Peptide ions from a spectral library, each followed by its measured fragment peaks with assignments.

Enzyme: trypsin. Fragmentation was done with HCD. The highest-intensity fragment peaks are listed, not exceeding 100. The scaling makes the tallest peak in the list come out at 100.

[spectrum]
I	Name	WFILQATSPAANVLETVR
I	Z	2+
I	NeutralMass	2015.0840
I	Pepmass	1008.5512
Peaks
141.1026 (3)
158.0921 (4) y1-NH3
159.0914 (10) W immonium
168.1283 (3)
170.0594 (5)
175.1195 (35) y1
185.0909 (5) int SP
185.1060 (4)
199.1803 (8) int IL-CO
227.1736 (5) int IL
233.1642 (7) int FI-CO
234.1275 (25)
242.1495 (21) int LQ
261.1618 (8) int FI
289.1336 (33)
306.1609 (100) a2
317.1281 (6)
334.1548 (85) b2
354.1767 (9) int PAAN
355.2343 (5) int ILQ
375.2351 (10) y3
402.2198 (5)
425.2482 (5)
447.2406 (29) b3
453.2408 (6)
537.2438 (5)
830.4738 (7) y7
1069.5947 (36) y10
1156.6235 (31) y11
1215.6406 (5)
1257.6947 (32) y12
1258.6747 (27)
1284.6785 (7)
1328.7064 (33) y13
1439.7734 (7) y14-NH3
1440.7437 (7)
1456.7720 (8) y14
1457.7662 (24)
1569.8397 (8) y15
1570.8274 (15)
1589.7194 (7)
1817.4265 (7)
Assignment confidence: high